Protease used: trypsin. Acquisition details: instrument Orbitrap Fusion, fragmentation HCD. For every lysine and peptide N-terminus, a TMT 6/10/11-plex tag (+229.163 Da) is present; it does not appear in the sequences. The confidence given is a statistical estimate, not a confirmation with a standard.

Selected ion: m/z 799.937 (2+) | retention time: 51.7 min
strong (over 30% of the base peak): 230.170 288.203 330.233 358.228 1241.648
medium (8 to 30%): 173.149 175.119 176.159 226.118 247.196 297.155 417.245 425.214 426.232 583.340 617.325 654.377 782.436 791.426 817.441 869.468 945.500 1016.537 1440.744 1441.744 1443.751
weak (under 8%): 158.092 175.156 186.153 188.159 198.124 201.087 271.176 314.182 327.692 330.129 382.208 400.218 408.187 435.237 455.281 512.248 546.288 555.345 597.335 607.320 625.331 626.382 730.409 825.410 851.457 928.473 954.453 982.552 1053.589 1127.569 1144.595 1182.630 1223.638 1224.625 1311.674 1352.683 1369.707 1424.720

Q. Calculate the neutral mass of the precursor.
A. The calculation (m/z − 1.00728) × 2 returns 1597.859 Da.

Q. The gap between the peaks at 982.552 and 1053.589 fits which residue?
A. The distance between the peaks is 71.037, which fits the residue mass of alanine (A), 71.037.

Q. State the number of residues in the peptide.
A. 12 residues long.

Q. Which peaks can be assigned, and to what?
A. 158.092 [y1-NH3] | 175.119 [y1] | 198.124 [PQ-CO internal] | 201.087 [AE internal] | 226.118 [PQ internal] | 230.170 [intact tag] | 271.176 [y2-NH3] | 288.203 [y2] | 297.155 [PQA internal] | 330.129 [AEE internal] | 330.233 [a1] | 358.228 [b1] | 400.218 [y3-NH3] | 417.245 [y3] | 425.214 [PQAQ internal] | 455.281 [b2] | 512.248 [PQAQS internal] | 546.288 [y4] | 555.345 [a3] | 583.340 [b3] | 617.325 [y5] | 625.331 [PQAQSL internal] | 626.382 [a4] | 654.377 [b4] | 730.409 [y6] | 782.436 [b5] | 791.426 [p-NH3^2] | 817.441 [y7] | 851.457 [b6-H2O] | 869.468 [b6] | 928.473 [y8-NH3] | 945.500 [y8] | 982.552 [b7] | 1016.537 [y9] | 1053.589 [b8] | 1127.569 [y10-NH3] | 1144.595 [y10] | 1182.630 [b9] | 1223.638 [y11-H2O] | 1224.625 [y11-NH3] | 1241.648 [y11] | 1311.674 [b10]

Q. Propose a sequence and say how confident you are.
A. QPQAQSLAEELR
P(correct): 0.99

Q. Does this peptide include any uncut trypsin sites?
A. Zero.